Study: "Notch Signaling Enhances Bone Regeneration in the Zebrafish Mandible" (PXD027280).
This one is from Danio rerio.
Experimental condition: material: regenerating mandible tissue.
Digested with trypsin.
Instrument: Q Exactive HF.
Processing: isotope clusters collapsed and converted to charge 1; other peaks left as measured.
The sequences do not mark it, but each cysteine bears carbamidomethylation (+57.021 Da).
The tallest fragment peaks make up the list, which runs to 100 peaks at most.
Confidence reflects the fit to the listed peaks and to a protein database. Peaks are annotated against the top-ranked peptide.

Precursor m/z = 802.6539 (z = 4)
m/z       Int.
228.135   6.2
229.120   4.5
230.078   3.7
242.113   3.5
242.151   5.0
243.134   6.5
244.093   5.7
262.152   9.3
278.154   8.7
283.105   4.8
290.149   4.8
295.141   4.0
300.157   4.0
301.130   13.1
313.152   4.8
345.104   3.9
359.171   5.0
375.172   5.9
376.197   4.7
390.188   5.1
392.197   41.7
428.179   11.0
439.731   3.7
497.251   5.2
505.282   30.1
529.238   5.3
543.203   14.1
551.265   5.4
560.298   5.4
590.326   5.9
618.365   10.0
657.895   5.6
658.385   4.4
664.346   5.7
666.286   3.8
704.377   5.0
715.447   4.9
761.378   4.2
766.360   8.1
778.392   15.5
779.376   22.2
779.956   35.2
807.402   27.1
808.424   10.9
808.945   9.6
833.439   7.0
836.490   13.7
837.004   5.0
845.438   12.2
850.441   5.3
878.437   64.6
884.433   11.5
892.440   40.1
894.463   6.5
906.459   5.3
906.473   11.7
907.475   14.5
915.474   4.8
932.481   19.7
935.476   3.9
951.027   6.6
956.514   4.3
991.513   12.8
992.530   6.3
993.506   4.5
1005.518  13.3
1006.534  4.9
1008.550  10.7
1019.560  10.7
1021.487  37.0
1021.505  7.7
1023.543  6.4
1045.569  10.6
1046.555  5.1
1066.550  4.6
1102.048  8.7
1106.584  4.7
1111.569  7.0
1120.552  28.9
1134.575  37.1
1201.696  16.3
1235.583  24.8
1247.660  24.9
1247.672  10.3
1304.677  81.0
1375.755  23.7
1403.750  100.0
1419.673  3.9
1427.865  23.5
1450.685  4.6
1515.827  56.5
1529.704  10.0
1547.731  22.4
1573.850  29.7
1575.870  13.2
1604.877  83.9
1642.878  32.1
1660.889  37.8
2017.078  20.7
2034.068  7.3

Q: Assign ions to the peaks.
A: 278.154 is y2 +MK, 392.197 is y3 +N, 505.282 is y4 +I, 618.365 is y5 +I, 778.392 is y6 +C, 892.440 is y7 +N, 1005.518 is y8 +L, 1120.552 is y9 +D, 1235.583 is y10 +D, 1450.685 is y12 +SQ, 1547.731 is y13 +P, 301.130 is b2 +HY, 529.238 is b4 +LD, 884.433 is b7 +QLN, 1021.487 is b8 +H, 1134.575 is b9 +I, 1247.660 is b10 +L, 1304.677 is b11 +G, 1403.750 is b12 +V, 1573.850 is b14 +LG, 1660.889 is b15 +S, 1102.048 is b20++, 375.172 is y3-NH3, 761.378 is y6-NH3, 1529.704 is y13-H2O, 1642.878 is b15-H2O, 1106.584 is a9, 1375.755 is a12, 228.135 is internal-LN, 229.120 is internal-LD, 242.113 is internal-GSP, 242.151 is internal-QL, 244.093 is internal-DQ, 295.141 is internal-PSQ-H2O, 313.152 is internal-PSQ, 428.179 is internal-PSQD, 543.203 is internal-PSQDD

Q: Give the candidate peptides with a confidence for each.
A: HYLDQLNHILGVLGSPSQDDLNCIINMK
ID confidence: high, 99%

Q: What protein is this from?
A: Mitogen-activated protein kinase 3 isoform X1 (mapk3, A0AC58IIH5), residues 263 to 290.